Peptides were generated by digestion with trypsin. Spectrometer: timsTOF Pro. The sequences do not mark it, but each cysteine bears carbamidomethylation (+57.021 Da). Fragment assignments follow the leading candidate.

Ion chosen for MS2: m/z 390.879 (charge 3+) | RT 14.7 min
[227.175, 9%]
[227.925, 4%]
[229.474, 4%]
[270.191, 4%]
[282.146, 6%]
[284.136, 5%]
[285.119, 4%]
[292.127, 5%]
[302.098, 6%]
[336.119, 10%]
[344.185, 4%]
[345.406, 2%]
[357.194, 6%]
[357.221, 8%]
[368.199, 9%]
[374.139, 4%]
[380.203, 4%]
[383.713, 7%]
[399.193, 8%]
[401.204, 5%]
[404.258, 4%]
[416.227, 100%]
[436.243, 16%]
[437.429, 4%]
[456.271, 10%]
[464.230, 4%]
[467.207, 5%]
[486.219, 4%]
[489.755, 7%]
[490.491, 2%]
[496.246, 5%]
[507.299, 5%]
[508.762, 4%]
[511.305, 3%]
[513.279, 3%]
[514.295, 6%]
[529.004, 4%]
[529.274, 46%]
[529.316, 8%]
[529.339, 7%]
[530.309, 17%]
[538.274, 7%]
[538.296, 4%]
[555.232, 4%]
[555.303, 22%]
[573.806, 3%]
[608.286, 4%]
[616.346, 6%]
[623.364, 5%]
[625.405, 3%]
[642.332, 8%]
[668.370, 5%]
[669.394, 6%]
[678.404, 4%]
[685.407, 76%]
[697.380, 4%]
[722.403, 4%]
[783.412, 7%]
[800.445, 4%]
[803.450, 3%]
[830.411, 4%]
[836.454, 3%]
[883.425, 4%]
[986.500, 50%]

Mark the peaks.
416.227: y(4); 685.407: y(6); 800.445: y(7); 436.243: y(8)(2+); 986.500: y(9); 529.274: y(10)(2+); 486.219: b(5); 399.193: y(4)-NH3; 555.303: y(5)-NH3; 783.412: y(7)-NH3; 282.146: b(3)-H2O; 489.755: b(10)-H2O(2+); 270.191: internal IR; 302.098: internal DAD

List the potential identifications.
LADADIRPSGR (prob. 99%)

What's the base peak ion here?
Peak m/z 416.227 -> y(4): the last 4 residues (PSGR), charge 1+.

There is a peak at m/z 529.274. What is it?
Peak m/z 529.274 -> y(10)(2+): the last 10 residues (ADADIRPSGR), charge 2+.

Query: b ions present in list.
b5.